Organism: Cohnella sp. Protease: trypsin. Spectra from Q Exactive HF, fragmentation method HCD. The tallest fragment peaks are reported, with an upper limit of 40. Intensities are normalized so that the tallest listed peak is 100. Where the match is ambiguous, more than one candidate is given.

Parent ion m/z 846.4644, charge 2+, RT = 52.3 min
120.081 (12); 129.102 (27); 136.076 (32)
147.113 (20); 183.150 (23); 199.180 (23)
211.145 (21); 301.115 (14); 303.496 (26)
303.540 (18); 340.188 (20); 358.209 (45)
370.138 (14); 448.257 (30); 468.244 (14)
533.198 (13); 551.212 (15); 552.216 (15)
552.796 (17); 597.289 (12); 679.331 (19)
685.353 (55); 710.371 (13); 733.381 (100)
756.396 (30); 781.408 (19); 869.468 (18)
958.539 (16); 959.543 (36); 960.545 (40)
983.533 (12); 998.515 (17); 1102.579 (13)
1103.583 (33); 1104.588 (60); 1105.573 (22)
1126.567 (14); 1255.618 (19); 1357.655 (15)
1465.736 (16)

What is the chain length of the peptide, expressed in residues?
It contains 15 residues.

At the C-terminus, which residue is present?
Lysine, written K.

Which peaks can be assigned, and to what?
{"y1": 147.113, "y3": 358.209, "y6": 685.353, "y7": 756.396, "y8": 869.468, "y9": 998.515, "y10": 1126.567, "y11": 1255.618, "y13^2+": 733.381, "y1-H2O": 129.102, "y14-NH3^2+": 781.408, "a2": 199.180, "PLE internal": 340.188, "PLEQ internal": 468.244, "PLEQE internal": 597.289, "PLEQEL internal": 710.371}

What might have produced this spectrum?
LIPLEQELAPTEPNK
Conf.: 0.99

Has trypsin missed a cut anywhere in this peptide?
No site was missed.

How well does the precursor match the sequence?
Error +0.1 ppm vs. calculated m/z 846.4644.

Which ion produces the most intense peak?
The peak at m/z 733.381 belongs to y13^2+, i.e. the last 13 residues (PLEQELAPTEPNK), charge 2+.